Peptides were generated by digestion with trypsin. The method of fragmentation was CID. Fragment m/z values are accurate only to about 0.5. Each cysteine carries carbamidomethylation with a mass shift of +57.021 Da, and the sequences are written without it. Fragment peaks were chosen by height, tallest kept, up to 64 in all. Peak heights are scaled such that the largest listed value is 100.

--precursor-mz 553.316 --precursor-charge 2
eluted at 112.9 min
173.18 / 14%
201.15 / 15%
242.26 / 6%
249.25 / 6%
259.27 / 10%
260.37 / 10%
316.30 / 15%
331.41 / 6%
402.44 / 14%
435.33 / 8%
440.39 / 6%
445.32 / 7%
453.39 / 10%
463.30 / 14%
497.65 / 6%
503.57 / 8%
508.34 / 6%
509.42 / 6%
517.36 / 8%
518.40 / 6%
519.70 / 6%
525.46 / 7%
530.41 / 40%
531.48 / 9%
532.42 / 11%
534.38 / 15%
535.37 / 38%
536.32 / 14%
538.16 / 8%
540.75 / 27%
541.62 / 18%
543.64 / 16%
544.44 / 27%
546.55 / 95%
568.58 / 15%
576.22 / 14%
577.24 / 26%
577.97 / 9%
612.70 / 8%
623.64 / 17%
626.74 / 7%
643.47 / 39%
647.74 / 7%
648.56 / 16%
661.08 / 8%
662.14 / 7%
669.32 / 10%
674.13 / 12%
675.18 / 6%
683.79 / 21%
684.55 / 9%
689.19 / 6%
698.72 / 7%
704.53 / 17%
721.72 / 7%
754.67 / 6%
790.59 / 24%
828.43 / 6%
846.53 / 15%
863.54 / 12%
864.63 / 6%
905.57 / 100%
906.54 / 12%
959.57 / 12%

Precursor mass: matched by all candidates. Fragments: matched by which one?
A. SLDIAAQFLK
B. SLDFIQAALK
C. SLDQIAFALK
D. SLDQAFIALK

Pick B, SLDFIQAALK.

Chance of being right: 0.99
Peak identities: 173.18: a2 | 201.15: b2 | 242.26: y2-H2O | 260.37: y2 | 316.30: b3 | 331.41: y3 | 402.44: y4 | 435.33: a4 | 445.32: b4-H2O | 453.39: y8 2+ | 463.30: b4 | 530.41: y5 | 531.48: y5 isotope | 544.44: precursor-H2O 2+ | 643.47: y6 | 704.53: b6 | 790.59: y7 | 828.43: b8-H2O | 846.53: b8 | 905.57: y8 | 906.54: y8 isotope | 959.57: b9